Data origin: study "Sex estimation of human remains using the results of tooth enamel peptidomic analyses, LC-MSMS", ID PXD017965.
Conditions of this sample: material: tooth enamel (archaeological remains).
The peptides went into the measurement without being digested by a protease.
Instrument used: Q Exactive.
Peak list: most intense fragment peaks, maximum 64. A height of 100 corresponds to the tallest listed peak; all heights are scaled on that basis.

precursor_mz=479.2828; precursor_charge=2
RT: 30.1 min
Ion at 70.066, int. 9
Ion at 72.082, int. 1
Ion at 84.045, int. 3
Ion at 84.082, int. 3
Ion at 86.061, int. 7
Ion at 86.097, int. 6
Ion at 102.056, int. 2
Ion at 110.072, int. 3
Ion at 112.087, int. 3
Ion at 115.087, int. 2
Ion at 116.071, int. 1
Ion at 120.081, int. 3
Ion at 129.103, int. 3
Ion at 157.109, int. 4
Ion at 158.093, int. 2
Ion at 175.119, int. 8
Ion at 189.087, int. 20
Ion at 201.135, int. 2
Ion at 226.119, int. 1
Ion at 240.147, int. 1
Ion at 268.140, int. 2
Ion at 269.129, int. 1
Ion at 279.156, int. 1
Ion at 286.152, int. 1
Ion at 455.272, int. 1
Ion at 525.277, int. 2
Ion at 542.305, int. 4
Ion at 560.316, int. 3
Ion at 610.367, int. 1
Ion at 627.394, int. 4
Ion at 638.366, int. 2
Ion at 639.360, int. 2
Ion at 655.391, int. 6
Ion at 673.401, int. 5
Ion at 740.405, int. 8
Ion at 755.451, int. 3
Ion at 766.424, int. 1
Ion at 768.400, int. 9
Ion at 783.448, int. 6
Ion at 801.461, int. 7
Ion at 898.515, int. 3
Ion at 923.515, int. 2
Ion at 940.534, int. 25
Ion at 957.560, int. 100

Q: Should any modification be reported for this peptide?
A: No.

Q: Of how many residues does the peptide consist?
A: Its length is 8 residues.

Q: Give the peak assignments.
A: prec (957.560), y1 (175.119), y7 (801.461), b6 (655.391), b7 (783.448), imm L/I (86.097), y6 (673.401), b5 (542.305), a6 (627.394), y1-H2O (157.109), imm R-NH3 (112.087), imm Q-NH3 (84.045), a7 (755.451), y5 (560.316), b2-NH3 (268.140), y1-NH3 (158.093), b5-NH3 (525.277), b6-NH3 (638.366), y2-NH3 (286.152), b7-NH3 (766.424), b4 (455.272)

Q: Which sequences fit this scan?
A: RQLGSLQR (prob. 99%)